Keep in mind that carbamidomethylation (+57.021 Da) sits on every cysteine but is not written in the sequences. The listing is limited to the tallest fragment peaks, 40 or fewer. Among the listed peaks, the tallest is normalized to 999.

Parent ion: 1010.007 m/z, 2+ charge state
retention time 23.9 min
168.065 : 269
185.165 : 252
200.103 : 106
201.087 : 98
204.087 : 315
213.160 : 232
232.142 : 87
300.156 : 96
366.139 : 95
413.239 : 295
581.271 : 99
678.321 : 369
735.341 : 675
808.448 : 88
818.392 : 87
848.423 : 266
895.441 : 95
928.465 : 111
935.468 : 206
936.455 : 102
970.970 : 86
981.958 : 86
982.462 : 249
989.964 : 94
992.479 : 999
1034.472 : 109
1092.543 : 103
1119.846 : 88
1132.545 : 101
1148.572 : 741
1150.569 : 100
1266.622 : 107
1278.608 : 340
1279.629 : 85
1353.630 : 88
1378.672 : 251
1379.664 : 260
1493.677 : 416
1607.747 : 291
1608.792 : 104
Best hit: LVAQ[+0.9840]LDTEGVGSLGPGYEGR
Confidence: confident
Mods: deamidation on Q4; Chemical formula: C87H139N23O32; Calculated mass: 2017.9956 Da; Explained intensity: 63%; Bond coverage: 13 of 19; From protein: Immunoglobulin superfamily member 8 (IGSF8, Q969P0); Position in protein: 358-377; Observed mass: 2017.999 Da
Identified fragments:
168.065 : 269 = unassigned
185.165 : 252 = a_2
200.103 : 106 = unassigned
201.087 : 98 = internal-AQ[+0.9840]
204.087 : 315 = unassigned
213.160 : 232 = b_2
232.142 : 87 = y_2
300.156 : 96 = internal-VAQ[+0.9840]
366.139 : 95 = unassigned
413.239 : 295 = b_4
581.271 : 99 = y_5
678.321 : 369 = y_6
735.341 : 675 = y_7
808.448 : 88 = unassigned
818.392 : 87 = unassigned
848.423 : 266 = y_8
895.441 : 95 = unassigned
928.465 : 111 = b_9
935.468 : 206 = y_9
936.455 : 102 = unassigned
970.970 : 86 = unassigned
981.958 : 86 = unassigned
982.462 : 249 = unassigned
989.964 : 94 = unassigned
992.479 : 999 = y_10
1034.472 : 109 = unassigned
1092.543 : 103 = unassigned
1119.846 : 88 = unassigned
1132.545 : 101 = unassigned
1148.572 : 741 = y_12
1150.569 : 100 = unassigned
1266.622 : 107 = unassigned
1278.608 : 340 = unassigned
1279.629 : 85 = unassigned
1353.630 : 88 = unassigned
1378.672 : 251 = y_14
1379.664 : 260 = y_14 M+1
1493.677 : 416 = y_15
1607.747 : 291 = unassigned
1608.792 : 104 = unassigned

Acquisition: Taxon: Homo sapiens. The sample: strain: HEK293T; material: virus-like particles; genotype: GAG-FADD bait. Protein digestion was performed with trypsin. Fragmentation: HCD.